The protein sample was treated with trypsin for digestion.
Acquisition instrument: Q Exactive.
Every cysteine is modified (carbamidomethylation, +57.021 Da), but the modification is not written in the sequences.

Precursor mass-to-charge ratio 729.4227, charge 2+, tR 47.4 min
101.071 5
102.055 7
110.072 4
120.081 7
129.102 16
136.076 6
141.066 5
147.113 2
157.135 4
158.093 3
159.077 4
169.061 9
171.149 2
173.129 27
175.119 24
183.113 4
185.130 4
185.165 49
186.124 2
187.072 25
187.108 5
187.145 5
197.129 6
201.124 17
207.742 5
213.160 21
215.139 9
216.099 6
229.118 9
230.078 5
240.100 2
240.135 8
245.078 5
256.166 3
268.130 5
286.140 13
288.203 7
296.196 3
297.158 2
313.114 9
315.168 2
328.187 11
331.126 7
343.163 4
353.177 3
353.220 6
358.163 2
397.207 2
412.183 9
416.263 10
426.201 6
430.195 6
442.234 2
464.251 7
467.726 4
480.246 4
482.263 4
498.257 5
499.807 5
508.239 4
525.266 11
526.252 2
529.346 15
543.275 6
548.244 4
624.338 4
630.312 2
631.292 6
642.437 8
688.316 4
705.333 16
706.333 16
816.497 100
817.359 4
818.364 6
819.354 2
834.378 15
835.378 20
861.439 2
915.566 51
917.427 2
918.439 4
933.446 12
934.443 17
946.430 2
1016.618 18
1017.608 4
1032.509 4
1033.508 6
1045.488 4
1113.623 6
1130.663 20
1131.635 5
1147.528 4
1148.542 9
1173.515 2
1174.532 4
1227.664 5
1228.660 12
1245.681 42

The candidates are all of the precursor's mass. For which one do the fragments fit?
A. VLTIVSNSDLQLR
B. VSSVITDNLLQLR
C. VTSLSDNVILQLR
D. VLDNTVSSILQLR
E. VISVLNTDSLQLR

Candidate D. Compare the matched b and y ions: 6 for A, 6 for B, 6 for C, 14 for D and 6 for E.

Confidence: near certain
Ions assigned: 101.071 -> immonium Q; 158.093 -> y1-NH3; 173.129 -> internal TV-CO; 175.119 -> y1; 183.113 -> internal TV-H2O; 185.165 -> a2; 187.108 -> internal VS; 201.124 -> internal TV; 213.160 -> b2; 216.099 -> internal NT; 229.118 -> internal LD; 230.078 -> internal DN; 288.203 -> y2; 297.158 -> internal NTV-H2O; 313.114 -> internal DNT-H2O; 315.168 -> internal NTV; 328.187 -> b3; 331.126 -> internal DNT; 343.163 -> internal LDN; 416.263 -> y3; 430.195 -> internal DNTV; 442.234 -> b4; 499.807 -> y9-H2O(2+); 525.266 -> b5-H2O; 526.252 -> b5-NH3; 529.346 -> y4; 543.275 -> b5; 624.338 -> b6-H2O; 642.437 -> y5; 816.497 -> y7; 915.566 -> y8; 1016.618 -> y9; 1113.623 -> y10-NH3; 1130.663 -> y10; 1227.664 -> y11-H2O; 1228.660 -> y11-NH3; 1245.681 -> y11